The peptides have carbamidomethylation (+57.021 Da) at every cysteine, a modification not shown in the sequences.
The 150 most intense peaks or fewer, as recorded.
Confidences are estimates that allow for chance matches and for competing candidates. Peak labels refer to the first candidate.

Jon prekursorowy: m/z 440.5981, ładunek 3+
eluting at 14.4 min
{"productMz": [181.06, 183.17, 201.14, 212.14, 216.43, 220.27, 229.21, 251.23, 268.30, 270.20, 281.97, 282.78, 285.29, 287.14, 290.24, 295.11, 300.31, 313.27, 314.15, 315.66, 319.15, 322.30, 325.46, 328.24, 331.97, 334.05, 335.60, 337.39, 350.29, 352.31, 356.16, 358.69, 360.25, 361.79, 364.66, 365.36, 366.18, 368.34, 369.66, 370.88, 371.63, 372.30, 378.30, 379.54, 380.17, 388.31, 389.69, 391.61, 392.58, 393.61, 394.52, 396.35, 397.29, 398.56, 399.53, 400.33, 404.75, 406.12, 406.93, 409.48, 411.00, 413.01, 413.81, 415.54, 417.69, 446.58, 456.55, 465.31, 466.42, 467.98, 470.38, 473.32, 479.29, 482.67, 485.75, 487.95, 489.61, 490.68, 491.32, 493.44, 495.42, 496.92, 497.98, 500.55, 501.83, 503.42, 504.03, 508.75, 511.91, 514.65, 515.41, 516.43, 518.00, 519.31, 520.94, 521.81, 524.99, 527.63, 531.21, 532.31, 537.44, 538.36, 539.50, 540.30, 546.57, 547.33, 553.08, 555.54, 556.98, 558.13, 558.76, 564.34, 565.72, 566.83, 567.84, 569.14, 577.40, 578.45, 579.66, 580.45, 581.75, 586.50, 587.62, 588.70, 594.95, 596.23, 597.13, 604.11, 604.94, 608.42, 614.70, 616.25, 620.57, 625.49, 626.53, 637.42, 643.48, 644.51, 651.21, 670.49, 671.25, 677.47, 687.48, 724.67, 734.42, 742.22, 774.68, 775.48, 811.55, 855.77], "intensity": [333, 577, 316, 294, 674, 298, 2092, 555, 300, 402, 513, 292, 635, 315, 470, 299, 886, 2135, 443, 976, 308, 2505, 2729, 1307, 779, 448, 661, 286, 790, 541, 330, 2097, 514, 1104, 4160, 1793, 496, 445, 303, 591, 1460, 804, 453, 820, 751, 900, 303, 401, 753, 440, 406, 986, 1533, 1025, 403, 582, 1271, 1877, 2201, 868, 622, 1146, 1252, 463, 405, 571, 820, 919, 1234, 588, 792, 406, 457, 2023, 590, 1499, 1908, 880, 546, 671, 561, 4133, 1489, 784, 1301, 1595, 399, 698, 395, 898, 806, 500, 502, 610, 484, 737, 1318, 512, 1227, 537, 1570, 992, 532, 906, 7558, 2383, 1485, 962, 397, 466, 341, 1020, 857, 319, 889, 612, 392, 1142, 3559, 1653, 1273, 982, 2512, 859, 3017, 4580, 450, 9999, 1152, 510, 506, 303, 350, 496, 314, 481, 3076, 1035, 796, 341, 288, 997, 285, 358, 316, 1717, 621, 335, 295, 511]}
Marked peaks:
- 643.48: y5
- 322.30: y5++
- 496.92: y8++ +HLV
- 364.66: y9+++ +V
- 604.11: y10++ +D
- 229.21: b2 +ID
- 328.24: b3 +V
- 465.31: b4 +H
- 578.45: b5 +L
- 677.47: b6 +V
- 587.62: b10++
- 300.31: a3
- 546.57: y9++ or y4
- 644.51: y5 M+1
Candidates:
1. IDVHLVPDRKK (confidence 99%)
Modifications: none; Chemical formula: C59H102N18O16; Calculated monoisotopic mass: 1318.7721 Da; Precursor error: +0.3 ppm; Explained intensity: 27%; Cleavages seen: 7 of 10; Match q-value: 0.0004; Protein: Complement factor H (CFH, P08603); Location: 574-584; Protein's organism: Homo sapiens

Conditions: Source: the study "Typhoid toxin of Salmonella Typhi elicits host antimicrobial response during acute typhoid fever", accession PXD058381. This sample is of Homo sapiens origin. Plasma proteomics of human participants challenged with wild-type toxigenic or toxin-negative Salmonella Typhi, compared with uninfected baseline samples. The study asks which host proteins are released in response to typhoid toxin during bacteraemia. Recorded for this sample: material: blood plasma, immunodepleted of 14 abundant proteins. The peptides come from proteins digested with trypsin. Instrument and fragmentation method: LTQ Orbitrap Elite, CID. Fragment tolerance: 0.5 m/z.